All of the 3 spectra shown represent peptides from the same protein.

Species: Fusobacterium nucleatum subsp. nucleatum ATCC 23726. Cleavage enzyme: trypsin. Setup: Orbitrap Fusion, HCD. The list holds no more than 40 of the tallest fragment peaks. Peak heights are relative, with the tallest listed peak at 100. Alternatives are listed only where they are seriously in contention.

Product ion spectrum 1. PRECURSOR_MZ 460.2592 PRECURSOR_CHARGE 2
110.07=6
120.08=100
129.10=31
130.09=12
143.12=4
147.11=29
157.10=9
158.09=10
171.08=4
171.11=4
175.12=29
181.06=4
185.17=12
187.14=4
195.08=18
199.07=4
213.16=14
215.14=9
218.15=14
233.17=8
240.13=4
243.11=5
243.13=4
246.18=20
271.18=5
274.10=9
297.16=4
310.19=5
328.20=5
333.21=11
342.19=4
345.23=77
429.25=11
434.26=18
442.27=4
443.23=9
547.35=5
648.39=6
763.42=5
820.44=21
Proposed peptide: VGDTITSVK (99%)
What each peak is:
- 129.10: a_2
- 130.09: y_1-NH3
- 147.11: y_1
- 157.10: b_2
- 246.18: y_2
- 274.10: int(GDT)
- 333.21: y_3
- 434.26: y_4
- 547.35: y_5
- 648.39: y_6
- 763.42: y_7
- 820.44: y_8

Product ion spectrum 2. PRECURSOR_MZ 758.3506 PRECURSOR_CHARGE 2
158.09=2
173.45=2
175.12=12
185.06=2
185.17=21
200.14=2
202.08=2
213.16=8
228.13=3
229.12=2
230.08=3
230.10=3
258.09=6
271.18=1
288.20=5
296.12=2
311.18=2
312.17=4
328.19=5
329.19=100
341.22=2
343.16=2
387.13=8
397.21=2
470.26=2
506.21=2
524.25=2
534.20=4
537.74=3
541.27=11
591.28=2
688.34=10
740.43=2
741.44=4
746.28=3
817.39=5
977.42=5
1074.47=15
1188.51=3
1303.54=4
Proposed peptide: VIDNPC(cam)EFPDPGR (99%)
What each peak is:
- 158.09: y_1-NH3
- 175.12: y_1
- 185.17: a_2
- 202.08: int(DN-CO)
- 213.16: b_2
- 229.12: int(ID)
- 230.08: int(DN)
- 230.10: int(PC(cam)-CO)
- 258.09: int(PC(cam))
- 311.18: y_3-H2O
- 312.17: y_3-NH3
- 328.19: b_3
- 329.19: y_3
- 343.16: int(IDN)
- 387.13: int(PC(cam)E)
- 524.25: y_5-NH3
- 534.20: int(PC(cam)EF)
- 537.74: y_9++
- 541.27: y_5
- 688.34: y_6
- 746.28: int(PC(cam)EFPD)
- 817.39: y_7
- 977.42: y_8
- 1074.47: y_9
- 1188.51: y_10
- 1303.54: y_11

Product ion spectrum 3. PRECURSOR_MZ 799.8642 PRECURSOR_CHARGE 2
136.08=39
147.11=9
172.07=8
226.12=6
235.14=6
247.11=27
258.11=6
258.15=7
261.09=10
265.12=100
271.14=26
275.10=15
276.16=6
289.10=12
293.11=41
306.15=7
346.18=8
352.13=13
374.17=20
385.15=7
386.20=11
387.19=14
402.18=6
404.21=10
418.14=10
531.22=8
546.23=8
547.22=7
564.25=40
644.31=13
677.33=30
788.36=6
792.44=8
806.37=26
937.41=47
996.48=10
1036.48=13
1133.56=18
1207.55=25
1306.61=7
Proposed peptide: EYVGNVMELC(cam)QEK (99%)
What each peak is:
- 136.08: imm(Y)
- 147.11: y_1
- 172.07: int(GN)
- 258.11: int(QE)
- 258.15: y_2-H2O
- 261.09: int(ME)
- 265.12: a_2
- 271.14: int(VGN)
- 275.10: b_2-H2O
- 276.16: y_2
- 289.10: int(C(cam)Q)
- 293.11: b_2
- 374.17: b_3-H2O
- 386.20: y_3-H2O
- 387.19: y_3-NH3
- 402.18: int(LC(cam)Q)
- 404.21: y_3
- 418.14: int(C(cam)QE)
- 531.22: int(ELC(cam)Q)
- 546.23: b_5-NH3
- 547.22: y_4-NH3
- 564.25: y_4
- 644.31: b_6-H2O
- 677.33: y_5
- 788.36: y_6-H2O
- 806.37: y_6
- 937.41: y_7
- 1036.48: y_8
- 1207.55: y_10
- 1306.61: y_11

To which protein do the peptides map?
Elongation factor 4 (lepA, Q8RFD1).

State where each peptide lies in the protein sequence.
VGDTITSVK (276-284), VIDNPCEFPDPGR (389-401), EYVGNVMELCQEK (420-432).

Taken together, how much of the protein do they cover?
Coverage 6% (35/604 residues).